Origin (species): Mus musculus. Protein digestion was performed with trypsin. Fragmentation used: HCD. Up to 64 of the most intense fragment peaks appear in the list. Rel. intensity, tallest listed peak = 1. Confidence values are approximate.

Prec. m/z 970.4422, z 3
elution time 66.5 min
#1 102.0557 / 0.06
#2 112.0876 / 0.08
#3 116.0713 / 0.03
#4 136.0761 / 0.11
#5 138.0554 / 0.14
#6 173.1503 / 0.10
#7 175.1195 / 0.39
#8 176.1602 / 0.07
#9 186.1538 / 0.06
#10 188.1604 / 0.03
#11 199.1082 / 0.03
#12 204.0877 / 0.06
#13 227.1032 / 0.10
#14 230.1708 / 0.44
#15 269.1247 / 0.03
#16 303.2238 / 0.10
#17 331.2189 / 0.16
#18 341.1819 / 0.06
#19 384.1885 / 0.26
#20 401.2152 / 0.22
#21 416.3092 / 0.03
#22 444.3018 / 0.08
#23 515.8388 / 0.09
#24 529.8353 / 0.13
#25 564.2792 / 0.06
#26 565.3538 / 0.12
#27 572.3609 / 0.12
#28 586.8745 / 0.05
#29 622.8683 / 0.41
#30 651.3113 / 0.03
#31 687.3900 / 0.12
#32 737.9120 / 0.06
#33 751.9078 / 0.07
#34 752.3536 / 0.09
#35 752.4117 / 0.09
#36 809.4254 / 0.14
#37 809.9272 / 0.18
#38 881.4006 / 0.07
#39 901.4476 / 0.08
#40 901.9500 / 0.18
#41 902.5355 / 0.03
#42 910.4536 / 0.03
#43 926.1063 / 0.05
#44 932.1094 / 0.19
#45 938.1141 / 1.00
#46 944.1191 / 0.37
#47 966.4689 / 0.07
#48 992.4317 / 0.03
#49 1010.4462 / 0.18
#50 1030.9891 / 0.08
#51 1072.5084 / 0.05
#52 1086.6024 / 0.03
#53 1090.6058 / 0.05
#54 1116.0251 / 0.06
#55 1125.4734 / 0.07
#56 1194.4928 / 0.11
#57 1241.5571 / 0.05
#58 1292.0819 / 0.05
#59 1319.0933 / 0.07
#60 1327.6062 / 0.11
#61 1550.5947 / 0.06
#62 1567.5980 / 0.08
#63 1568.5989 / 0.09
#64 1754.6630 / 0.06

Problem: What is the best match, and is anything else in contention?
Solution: (+229.16)-TLQK(+229.16)EADEEDS(+79.97)DEETSYPER
Match confidence: confident
Also possible: nothing close

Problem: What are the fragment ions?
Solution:
- whole tag, 230.1708
- b7(2+), 622.8683
- y1, 175.1195
- y3-NH3, 384.1885
- y3, 401.2152
- b10(2+) M+1, 809.9272
- y8, 1010.4462
- b1, 331.2189
- b10(2+), 809.4254
- b5(2+), 529.8353
- b8(2+), 687.3900
- b3, 572.3609
- b6(2+), 565.3538
- Imm-Y, 136.0761
- y10-H3PO4, 1194.4928
- a1, 303.2238
- internal PE, 227.1032
- y6, 752.3536
- y13-H3PO4 M+1, 1568.5989
- b9(2+) M+1, 752.4117
- b2, 444.3018
- y13-H3PO4, 1567.5980
- b12-H3PO4(2+), 901.4476
- Imm-R-NH3, 112.0876
- b9(2+), 751.9078
- y9, 1125.4734
- y7, 881.4006
- y4, 564.2792
- Imm-E, 102.0557
- y8-H2O, 992.4317
- internal PE-CO, 199.1082
- y5, 651.3113
- a2, 416.3092

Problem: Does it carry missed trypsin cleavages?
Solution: After K4; 1 in total.

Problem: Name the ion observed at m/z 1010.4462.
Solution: mz=1010.4462; ion=y8; description=the last 8 residues (EETSYPER), charge 1+

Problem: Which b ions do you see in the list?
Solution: b1, b2, b3, b5, b6, b7, b8, b9 and b10.